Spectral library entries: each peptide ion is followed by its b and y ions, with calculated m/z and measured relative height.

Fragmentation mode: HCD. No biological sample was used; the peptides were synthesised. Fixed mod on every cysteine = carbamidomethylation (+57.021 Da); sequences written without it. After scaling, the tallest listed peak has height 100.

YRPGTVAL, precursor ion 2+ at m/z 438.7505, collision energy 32
132.102 100 [y1]
203.139 60 [y2]
288.150 4 [b5²⁺]
302.207 1 [y3]
320.172 32 [b2]
337.685 7 [b6²⁺]
373.203 6 [b7²⁺]
403.255 1 [y4]
474.246 4 [b4]
575.294 70 [b5]
674.362 98 [b6]
713.430 1 [y7]
745.399 54 [b7]

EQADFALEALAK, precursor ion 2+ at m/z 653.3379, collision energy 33
147.113 20 [y1]
218.150 39 [y2]
258.108 45 [b2]
329.146 6 [b3]
331.234 27 [y3]
402.271 47 [y4]
431.755 4 [y8²⁺]
444.173 3 [b4]
531.314 47 [y5]
591.241 1 [b5]
644.398 73 [y6]
662.278 2 [b6]
715.435 100 [y7]
862.503 55 [y8]
904.405 1 [b8]
975.442 1 [b9]
977.530 49 [y9]
1048.567 70 [y10]

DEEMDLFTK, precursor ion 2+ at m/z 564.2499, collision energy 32
147.113 20 [y1]
245.077 100 [b2]
248.160 48 [y2]
374.119 23 [b3]
377.694 2 [y6²⁺]
395.229 50 [y3]
505.160 1 [b4]
508.313 35 [y4]
620.187 2 [b5]
623.340 50 [y5]
733.271 1 [b6]
754.380 64 [y6]
883.423 80 [y7]
1012.466 1 [y8]

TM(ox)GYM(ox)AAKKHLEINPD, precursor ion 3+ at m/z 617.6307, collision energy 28
134.045 3 [y1]
231.098 100 [y2]
249.090 9 [b2]
345.140 6 [y3]
469.175 1 [b4]
632.812 4 [b11²⁺]
697.334 5 [b12²⁺]
753.876 12 [b13²⁺]
801.901 23 [y14²⁺]
810.897 67 [b14²⁺]
875.419 4 [y15²⁺]

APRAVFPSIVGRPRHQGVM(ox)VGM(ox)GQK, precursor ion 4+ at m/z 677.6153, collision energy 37
147.113 100 [y1]
169.097 8 [b2]
275.171 8 [y2]
325.198 19 [b3]
332.193 36 [y3]
370.216 12 [b7²⁺]
396.235 5 [b4]
413.732 6 [b8²⁺]
495.304 23 [b5]
502.300 8 [b14³⁺]
536.250 10 [y5]
548.319 6 [b11²⁺]
590.673 9 [b16³⁺]
609.680 13 [b17³⁺]
626.370 23 [b12²⁺]
642.372 55 [b6]
642.703 20 [b18³⁺]
691.714 31 [b19³⁺]
724.737 9 [b20³⁺]
743.744 49 [b21³⁺]
752.947 19 [b14²⁺]
792.756 9 [b22³⁺]
826.457 31 [b8]
854.450 10 [b24³⁺]
939.541 14 [b9]

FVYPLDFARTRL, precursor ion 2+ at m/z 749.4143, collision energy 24
132.102 7 [y1]
247.144 41 [b2]
382.232 96 [y6²⁺]
389.251 9 [y3]
410.207 23 [b3]
544.814 70 [y9²⁺]
626.346 55 [y10²⁺]
683.867 48 [b11²⁺]
735.371 52 [b6]
763.457 100 [y6]
1088.621 16 [y9]
1109.578 7 [b9]

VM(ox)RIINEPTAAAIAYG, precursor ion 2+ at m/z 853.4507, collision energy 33
239.103 46 [y2]
247.111 3 [b2]
310.140 13 [y3]
403.212 8 [b3]
423.224 2 [y4]
485.263 18 [b8²⁺]
516.296 10 [b4]
535.787 52 [b9²⁺]
571.305 83 [b10²⁺]
606.824 100 [b11²⁺]
629.380 21 [b5]
642.342 40 [b12²⁺]
698.884 2 [b13²⁺]
743.423 18 [b6]
872.466 62 [b7]
1070.566 7 [b9]
1141.603 9 [b10]
1212.641 12 [b11]
1283.678 50 [b12]
1396.762 6 [b13]
1467.799 6 [b14]

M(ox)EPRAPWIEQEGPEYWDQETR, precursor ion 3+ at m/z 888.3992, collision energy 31
175.119 15 [y1]
276.167 35 [y2]
277.085 20 [b2]
301.142 2 [b5²⁺]
349.668 2 [b6²⁺]
405.209 15 [y3]
417.691 2 [y6²⁺]
442.708 22 [b7²⁺]
499.250 22 [b8²⁺]
530.239 8 [b4]
533.268 63 [y4]
563.771 24 [b9²⁺]
601.276 21 [b5]
612.270 44 [y9²⁺]
627.800 8 [b10²⁺]
640.781 18 [y10²⁺]
648.295 67 [y5]
692.322 10 [b11²⁺]
698.329 3 [b6]
705.302 2 [y11²⁺]
720.832 5 [b12²⁺]
769.359 3 [b13²⁺]
833.880 2 [b14²⁺]
834.374 100 [y6]
884.408 77 [b7]
1126.535 56 [b9]
1194.056 7 [y19²⁺]
1223.533 72 [y9]
1254.594 13 [b10]
1280.554 90 [y10]
1383.636 20 [b11]
1409.597 29 [y11]
1440.658 18 [b12]
1537.655 5 [y12]
1666.698 7 [y13]
1666.753 7 [b14]

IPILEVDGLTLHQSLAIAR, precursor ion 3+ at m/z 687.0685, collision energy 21
175.119 22 [y1]
211.144 44 [b2]
324.228 34 [b3]
430.277 4 [y4]
437.312 17 [b4]
448.259 14 [y8²⁺]
504.801 3 [y9²⁺]
555.325 8 [y10²⁺]
566.355 15 [b5]
630.393 13 [y6]
640.378 35 [y12²⁺]
651.377 14 [b12²⁺]
665.423 5 [b6]
697.891 23 [y13²⁺]
715.406 11 [b13²⁺]
747.425 35 [y14²⁺]
758.452 16 [y7]
780.450 10 [b7]
811.947 70 [y15²⁺]
815.464 4 [b15²⁺]
850.983 3 [b16²⁺]
868.489 100 [y16²⁺]
895.511 8 [y8]
925.031 81 [y17²⁺]
950.556 4 [b9]
973.557 32 [y18²⁺]
1051.603 4 [b10]

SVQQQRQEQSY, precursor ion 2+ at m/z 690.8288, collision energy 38
182.081 100 [y1]
187.108 70 [b2]
269.113 76 [y2]
315.166 28 [b3]
364.196 4 [b6²⁺]
397.172 9 [y3]
443.225 8 [b4]
492.746 4 [b8²⁺]
571.283 4 [b5]
727.385 34 [b6]
810.374 41 [y6]
855.443 21 [b7]
938.433 59 [y7]
984.486 87 [b8]
1066.491 91 [y8]
1112.544 34 [b9]
1194.550 75 [y9]

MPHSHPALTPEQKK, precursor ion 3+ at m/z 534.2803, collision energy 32
147.113 14 [y1]
227.099 8 [b4²⁺]
229.101 8 [b2]
275.208 11 [y2]
295.629 4 [b5²⁺]
315.184 31 [y5²⁺]
344.155 19 [b6²⁺]
366.159 7 [b3]
379.674 41 [b7²⁺]
403.266 12 [y3]
436.216 15 [b8²⁺]
453.191 2 [b4]
457.769 2 [y8²⁺]
486.740 9 [b9²⁺]
506.295 49 [y9²⁺]
532.309 6 [y4]
535.266 1 [b10²⁺]
574.825 7 [y10²⁺]
590.250 31 [b5]
599.787 1 [b11²⁺]
618.341 12 [y11²⁺]
629.362 100 [y5]
663.817 1 [b12²⁺]
686.870 38 [y12²⁺]
730.409 39 [y6]
735.397 57 [y13²⁺]
758.340 6 [b7]
843.493 36 [y7]
871.424 5 [b8]
914.531 12 [y8]
972.472 5 [b9]
1011.583 25 [y9]
1148.642 3 [y10]
1198.567 1 [b11]
1235.674 4 [y11]

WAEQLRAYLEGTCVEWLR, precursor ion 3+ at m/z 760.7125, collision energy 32
175.119 45 [y1]
258.124 61 [b2]
288.203 25 [y2]
387.166 12 [b3]
392.709 2 [b6²⁺]
428.227 8 [b7²⁺]
431.716 17 [y6²⁺]
474.282 64 [y3]
482.239 7 [y7²⁺]
509.759 8 [b8²⁺]
515.225 3 [b4]
566.301 6 [b9²⁺]
603.325 100 [y4]
628.309 3 [b5]
630.822 3 [b10²⁺]
659.333 2 [b11²⁺]
702.393 79 [y5]
709.857 2 [b12²⁺]
784.410 12 [b6]
826.914 15 [y13²⁺]
855.447 14 [b7]
862.424 80 [y6]
883.456 16 [y14²⁺]
947.486 29 [y15²⁺]
963.472 26 [y7]
1012.007 71 [y16²⁺]
1018.510 30 [b8]
1020.493 99 [y8]
1047.526 72 [y17²⁺]
1149.536 44 [y9]
1260.637 19 [b10]
1262.620 21 [y10]
1317.659 9 [b11]
1418.706 2 [b12]

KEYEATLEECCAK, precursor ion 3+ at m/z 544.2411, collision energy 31
147.113 18 [y1]
218.150 11 [y2]
258.145 6 [b2]
269.609 4 [y4²⁺]
334.131 2 [y5²⁺]
361.671 6 [b6²⁺]
378.181 24 [y3]
421.208 5 [b3]
455.194 7 [y7²⁺]
538.211 46 [y4]
550.251 15 [b4]
621.288 32 [b5]
667.254 74 [y5]
722.336 58 [b6]
796.296 100 [y6]
835.420 22 [b7]
909.380 20 [y7]
964.462 8 [b8]
1010.428 3 [y8]
1093.505 2 [b9]

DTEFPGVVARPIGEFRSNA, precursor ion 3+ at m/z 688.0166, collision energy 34
217.082 12 [b2]
346.124 13 [b3]
493.193 2 [b4]
573.804 1 [y10²⁺]
594.299 6 [y5]
609.323 5 [y11²⁺]
658.857 8 [y12²⁺]
708.391 4 [y13²⁺]
736.902 15 [y14²⁺]
780.363 1 [y7]
785.428 100 [y15²⁺]
858.963 13 [y16²⁺]
923.484 8 [y17²⁺]
990.500 5 [y9]